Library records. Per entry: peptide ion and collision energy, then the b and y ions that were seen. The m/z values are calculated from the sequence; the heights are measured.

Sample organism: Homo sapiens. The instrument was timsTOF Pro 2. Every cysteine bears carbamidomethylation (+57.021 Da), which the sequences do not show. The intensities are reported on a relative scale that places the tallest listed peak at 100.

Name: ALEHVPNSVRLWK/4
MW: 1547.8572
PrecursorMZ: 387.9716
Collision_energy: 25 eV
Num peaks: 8
451.230 39 b4
500.290 100 y8++
550.298 74 b5
602.377 38 y4
682.875 85 y11++
788.478 32 y6
902.521 71 y7
999.573 36 y8

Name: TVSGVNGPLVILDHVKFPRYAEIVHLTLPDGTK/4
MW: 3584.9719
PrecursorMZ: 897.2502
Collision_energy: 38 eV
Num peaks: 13
305.182 32 y3
345.177 97 b4
444.245 100 b5
517.262 49 y5
558.288 26 b6
597.348 68 y11++
615.310 55 b7
731.393 35 y7
825.446 52 b9
889.004 63 b17++
1037.599 11 b11
1092.612 25 y19++
1303.229 49 b24++

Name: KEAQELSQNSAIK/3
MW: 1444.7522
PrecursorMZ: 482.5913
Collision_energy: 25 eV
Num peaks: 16
260.197 26 y2
293.645 61 b5++
329.182 19 b3
393.703 45 b7++
418.266 35 y4
430.745 32 y8++
457.241 42 b4
514.754 35 b9++
532.309 55 y5
586.283 92 b5
660.367 97 y6
699.367 34 b6
747.400 100 y7
786.399 26 b7
860.484 29 y8
1186.570 16 b11

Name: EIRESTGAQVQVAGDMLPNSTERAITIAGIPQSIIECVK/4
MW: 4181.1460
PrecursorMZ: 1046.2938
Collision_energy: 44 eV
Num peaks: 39
406.212 37 y3
486.741 61 b9++
528.278 47 b4
535.254 26 y4
536.275 36 b10++
537.287 100 y9++
593.829 37 y10++
600.304 59 b11++
648.339 45 y5
649.839 65 b12++
685.357 30 b13++
773.379 39 b7
836.902 54 b16++
844.416 34 b8
848.455 28 y7
893.444 44 b17++
941.970 33 b18++
972.474 16 b9
976.513 45 y8
1042.507 20 b20++
1071.543 24 b10
1073.566 44 y9
1150.618 4 y21++
1186.650 21 y10
1199.144 40 y22++
1199.601 26 b11
1243.672 51 y11
1255.686 20 y23++
1314.709 15 y12
1369.707 27 b13
1378.720 5 y25++
1407.230 49 y26++
1434.730 37 b27++
1442.749 33 y27++
1492.283 21 y28++
1498.759 41 b29++
1528.840 23 y14
1555.301 22 b30++
1556.312 44 y29++

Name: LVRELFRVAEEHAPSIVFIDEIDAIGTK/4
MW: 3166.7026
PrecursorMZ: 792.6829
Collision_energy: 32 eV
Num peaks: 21
305.182 79 y3
418.266 83 y4
489.303 32 y5
537.787 66 y10++
604.330 90 y6
607.356 89 b10++
611.322 100 y11++
660.856 86 y12++
717.398 6 y13++
717.414 37 y7
740.407 83 b12++
775.926 95 b13++
846.457 27 y8
867.968 61 b15++
924.510 40 b16++
961.484 87 y9
974.044 52 b17++
1047.578 61 b18++
1074.568 50 y10
1221.636 33 y11
1320.705 13 y12

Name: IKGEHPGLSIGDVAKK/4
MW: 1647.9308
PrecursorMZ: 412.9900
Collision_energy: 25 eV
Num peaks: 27
223.160 26 y4++
275.208 21 y2
283.158 2 b5++
309.184 32 y6++
346.245 12 y3
360.195 36 b7++
365.727 29 y7++
416.737 28 b8++
428.250 11 b4
445.313 32 y4
460.253 13 b9++
516.795 17 b10++
542.822 19 y11++
545.306 25 b11++
560.340 28 y5
565.309 35 b5
602.820 24 b12++
617.362 100 y6
675.872 16 y13++
719.383 32 b7
730.446 17 y7
817.478 16 y8
832.468 11 b8
919.500 9 b9
930.562 12 y9
987.583 8 y10
1084.636 6 y11

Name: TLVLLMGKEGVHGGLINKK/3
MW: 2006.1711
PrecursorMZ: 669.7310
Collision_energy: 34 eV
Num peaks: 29
215.139 59 b2
314.207 87 b3
389.251 29 y3
427.292 47 b4
433.764 54 y8++
502.335 56 y4
540.376 28 b5
576.330 32 y11++
639.866 32 b12++
640.378 64 y12++
668.888 44 y13++
671.416 51 b6
672.440 28 y6
729.462 54 y7
734.409 82 y14++
753.429 72 b15++
790.951 63 y15++
847.493 100 y16++
866.521 38 y8
866.993 42 b17++
897.027 71 y17++
931.040 45 b18++
965.589 30 y9
985.575 26 b9
1022.611 43 y10
1042.597 27 b10
1141.665 22 b11
1151.653 15 y11
1279.748 9 y12

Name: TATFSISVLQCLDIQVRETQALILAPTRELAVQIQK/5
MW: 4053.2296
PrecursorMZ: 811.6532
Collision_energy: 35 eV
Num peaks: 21
421.208 62 b4
508.240 40 b5
516.314 45 y4
621.324 94 b6
641.878 91 y11++
677.396 99 y12++
686.420 66 y6
708.356 72 b7
733.938 35 y13++
790.480 78 y14++
807.425 72 b8
847.022 81 y15++
882.541 44 y16++
920.509 51 b9
946.570 47 y17++
967.014 100 b17++
1048.567 40 b10
1146.089 64 b20++
1181.607 65 b21++
1238.149 63 b22++
1466.869 28 y13

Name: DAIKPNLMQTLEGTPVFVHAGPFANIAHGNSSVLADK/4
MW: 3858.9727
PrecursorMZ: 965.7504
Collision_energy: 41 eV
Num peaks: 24
300.155 88 b3
417.222 47 y8++
446.261 6 y4
556.792 51 b10++
677.855 58 b12++
752.430 52 b7
756.890 48 b14++
820.923 65 y16++
833.436 23 y8
849.434 100 y17++
854.951 54 b16++
883.471 31 b8
884.952 63 y18++
953.482 51 y19++
1011.529 29 b9
1046.548 69 b19++
1076.550 48 y21++
1098.554 29 y11
1174.611 62 y23++
1225.135 33 y24++
1225.661 31 b11
1325.681 46 y13
1417.239 47 b27++
1425.233 71 y28++

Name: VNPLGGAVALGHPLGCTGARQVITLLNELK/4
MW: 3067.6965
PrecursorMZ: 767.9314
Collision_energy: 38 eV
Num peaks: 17
424.255 75 b4
481.277 89 b5
503.282 76 y4
592.333 73 b13++
609.336 59 b7
616.366 35 y5
729.451 55 y6
779.441 61 b9
830.498 58 y7
858.477 94 y15++
886.988 69 y16++
943.530 84 y17++
992.056 55 y18++
1060.586 24 y19++
1086.605 27 b12
1089.097 78 y20++
1181.157 100 y22++

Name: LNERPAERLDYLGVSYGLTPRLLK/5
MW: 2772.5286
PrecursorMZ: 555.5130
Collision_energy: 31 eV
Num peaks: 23
357.177 19 b3
373.281 12 y3
420.787 46 y7++
449.298 38 y8++
483.759 33 b8++
529.382 31 y4
530.829 42 y9++
574.345 63 y10++
597.815 67 b10++
626.435 39 y5
679.347 100 b11++
681.368 31 b6
727.482 52 y6
735.889 31 b12++
764.399 85 b13++
813.934 78 b14++
840.567 18 y7
857.450 48 b15++
897.588 50 y8
966.512 15 b8
967.492 53 b17++
1060.651 30 y9
1147.683 17 y10

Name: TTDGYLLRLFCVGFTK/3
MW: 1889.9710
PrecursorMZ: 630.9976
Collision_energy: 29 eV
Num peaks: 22
248.160 21 y2
318.130 10 b3
375.151 8 b4
452.250 7 y4
460.745 18 b8++
517.287 15 b9++
538.214 9 b5
551.319 15 y5
564.305 20 y9++
620.847 31 y10++
651.298 6 b6
677.389 24 y11++
711.349 12 y6
720.371 12 b12++
758.921 25 y12++
787.432 30 y13++
844.945 100 y14++
872.940 13 b15++
895.469 40 y15++
971.502 8 y8
1033.568 9 b9
1340.667 7 b11

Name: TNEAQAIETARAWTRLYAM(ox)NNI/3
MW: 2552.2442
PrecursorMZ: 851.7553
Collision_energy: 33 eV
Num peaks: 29
345.140 79 b3
360.188 52 y3
416.178 32 b4
507.223 26 y4
544.236 43 b5
578.260 63 y5
593.297 80 b11++
615.273 49 b6
628.815 58 b12++
728.357 40 b7
762.891 63 y12++
798.409 56 y13++
850.429 45 b15++
854.408 63 y7
857.400 71 b8
906.971 33 b16++
913.454 65 y15++
969.996 65 y16++
988.503 48 b17++
1005.515 71 y17++
1010.509 22 y8
1069.544 60 y18++
1105.063 90 y19++
1111.556 56 y9
1154.561 58 b20++
1169.584 100 y20++
1211.582 88 b21++
1226.605 54 y21++
1368.673 37 y11